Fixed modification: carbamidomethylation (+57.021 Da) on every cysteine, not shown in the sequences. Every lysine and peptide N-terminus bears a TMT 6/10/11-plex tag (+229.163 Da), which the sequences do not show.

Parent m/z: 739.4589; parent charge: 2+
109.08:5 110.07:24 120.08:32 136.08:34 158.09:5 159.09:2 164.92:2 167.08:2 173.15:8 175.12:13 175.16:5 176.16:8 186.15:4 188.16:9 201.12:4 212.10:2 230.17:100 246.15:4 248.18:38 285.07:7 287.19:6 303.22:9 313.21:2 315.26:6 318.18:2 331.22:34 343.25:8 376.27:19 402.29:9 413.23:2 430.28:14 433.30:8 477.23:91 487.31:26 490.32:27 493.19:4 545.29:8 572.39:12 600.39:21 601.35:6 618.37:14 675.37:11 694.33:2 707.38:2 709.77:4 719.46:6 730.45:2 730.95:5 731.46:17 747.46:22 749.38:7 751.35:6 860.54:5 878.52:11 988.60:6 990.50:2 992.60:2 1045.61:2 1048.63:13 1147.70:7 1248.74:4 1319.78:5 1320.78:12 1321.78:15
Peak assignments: {"y1 +K": 376.27, "y2 +G": 433.30, "y3 +G": 490.32, "y4 +Q": 618.37, "y5 +L": 731.46, "y6 +F": 878.52, "y8 +GL": 1048.63, "y9 +V": 1147.70, "b1 +T": 331.22, "b2 +V": 430.28, "b3 +G": 487.31, "b4 +L": 600.39, "b5 +F": 747.46, "b6 +L": 860.54, "b7 +Q": 988.60, "b8 +G": 1045.61, "y4-NH3": 601.35, "a1": 303.22, "a2": 402.29, "a4": 572.39, "a5": 719.46, "precursor-H2O 2+": 730.45, "precursor-NH3 2+": 730.95, "int. GLF": 318.18, "imm(F)": 120.08, "intact tag": 230.17}
Peptide candidates: {"TVGLFLQGGK": 0.99}
PTMs: only the fixed ones; Elemental formula: C63[13C]8H118N14[15N]2O17; Precursor mass error: -2.5 ppm; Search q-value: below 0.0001; Protein: Glycerol-3-phosphate dehydrogenase, mitochondrial (Gpd2, Q64521); Protein's organism: Mus musculus; Observed mass: 1476.903 Da

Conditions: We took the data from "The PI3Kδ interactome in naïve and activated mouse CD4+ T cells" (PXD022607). Sample organism: Mus musculus. Sample conditions: material: CD4+ T cell blasts; extract: streptavidin affinity purification; mixed: p110δ-AviTag vs control pull-down, unstimulated vs TCR-stimulated. The peptides come from proteins digested with trypsin. Fragmentation by HCD; spectra measured on Q Exactive Plus.